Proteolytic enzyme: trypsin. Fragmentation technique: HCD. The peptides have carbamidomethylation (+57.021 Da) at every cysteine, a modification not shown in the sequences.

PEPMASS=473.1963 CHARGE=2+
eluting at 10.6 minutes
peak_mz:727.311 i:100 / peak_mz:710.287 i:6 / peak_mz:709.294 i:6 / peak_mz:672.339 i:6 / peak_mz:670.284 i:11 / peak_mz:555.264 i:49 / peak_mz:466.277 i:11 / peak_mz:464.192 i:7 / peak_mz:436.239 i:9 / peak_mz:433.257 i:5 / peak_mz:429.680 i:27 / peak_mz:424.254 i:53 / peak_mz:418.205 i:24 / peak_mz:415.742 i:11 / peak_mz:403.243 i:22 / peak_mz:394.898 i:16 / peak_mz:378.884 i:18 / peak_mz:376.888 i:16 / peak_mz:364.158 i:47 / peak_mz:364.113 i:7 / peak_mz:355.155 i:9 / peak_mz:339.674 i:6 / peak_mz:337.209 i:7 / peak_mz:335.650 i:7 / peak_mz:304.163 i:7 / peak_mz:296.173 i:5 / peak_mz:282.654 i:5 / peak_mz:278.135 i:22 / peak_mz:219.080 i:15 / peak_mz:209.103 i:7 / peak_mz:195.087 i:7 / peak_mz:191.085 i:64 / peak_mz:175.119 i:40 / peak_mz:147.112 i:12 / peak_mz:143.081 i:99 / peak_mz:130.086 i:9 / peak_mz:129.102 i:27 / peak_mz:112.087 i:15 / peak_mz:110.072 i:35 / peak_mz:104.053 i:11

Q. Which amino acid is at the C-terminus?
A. Arginine, R.

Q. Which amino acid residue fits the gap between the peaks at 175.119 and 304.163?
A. The difference is 129.044, which corresponds to glutamate (E), residue mass 129.043.

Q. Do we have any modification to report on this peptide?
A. Nope.

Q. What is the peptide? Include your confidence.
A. SMGDHNER
Match confidence: 99%

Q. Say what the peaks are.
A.
| m/z | ion |
|---|---|
| 727.311 | y6 |
| 191.085 | a2 |
| 555.264 | y4 |
| 364.158 | y6++ |
| 175.119 | y1 |
| 110.072 | imm H |
| 429.680 | y7++ |
| 418.205 | y3 |
| 278.135 | y4++ |
| 219.080 | b2 |
| 112.087 | imm R-NH3 |
| 104.053 | imm M |
| 670.284 | y5 |
| 355.155 | y6-H2O++ |
| 464.192 | precursor-H2O++ |
| 304.163 | y2 |
| 335.650 | y5++ |
| 710.287 | y6-NH3 |

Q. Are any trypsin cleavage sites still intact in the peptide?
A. Missed cleavages: none.